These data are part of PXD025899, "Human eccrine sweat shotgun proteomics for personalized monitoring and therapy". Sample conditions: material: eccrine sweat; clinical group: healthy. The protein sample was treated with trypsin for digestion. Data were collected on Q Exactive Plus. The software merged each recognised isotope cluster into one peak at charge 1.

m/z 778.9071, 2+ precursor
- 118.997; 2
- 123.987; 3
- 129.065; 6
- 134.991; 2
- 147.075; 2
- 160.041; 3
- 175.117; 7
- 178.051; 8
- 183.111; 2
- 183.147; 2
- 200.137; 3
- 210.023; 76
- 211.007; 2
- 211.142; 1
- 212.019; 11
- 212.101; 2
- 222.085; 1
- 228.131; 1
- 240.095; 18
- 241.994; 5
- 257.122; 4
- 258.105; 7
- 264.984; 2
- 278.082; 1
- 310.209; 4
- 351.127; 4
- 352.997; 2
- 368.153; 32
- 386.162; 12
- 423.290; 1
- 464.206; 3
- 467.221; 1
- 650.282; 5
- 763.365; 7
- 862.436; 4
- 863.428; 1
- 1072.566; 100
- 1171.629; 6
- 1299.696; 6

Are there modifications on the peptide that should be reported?
No modification to report.

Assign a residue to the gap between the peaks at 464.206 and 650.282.
The step is 186.076; tryptophan (W) has residue mass 186.079 and matches it.

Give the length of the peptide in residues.
13 amino acid residues.

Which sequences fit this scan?
1. EQQVPLVLWSSDR: 0.99

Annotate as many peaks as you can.
1072.566: y(9)+, 368.153: b(3)-H2O+, 240.095: b(2)-H2O+, 386.162: b(3)+, 258.105: b(2)+, 175.117: y(1)+, 763.365: y(6)+, 1171.629: y(10)+, 1299.696: y(11)+, 650.282: y(5)+, 257.122: internal QQ, 310.209: internal VPL, 862.436: y(7)+, 200.137: internal QV-CO, 464.206: y(4)+, 183.147: internal PL-CO, 423.290: internal PLVL, 228.131: internal QV, 467.221: b(4)-H2O+, 211.142: internal PL

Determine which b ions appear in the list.
b2 and b3.

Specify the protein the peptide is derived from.
V-type proton ATPase subunit S1 (ATP6AP1, Q15904), residues 42 to 54.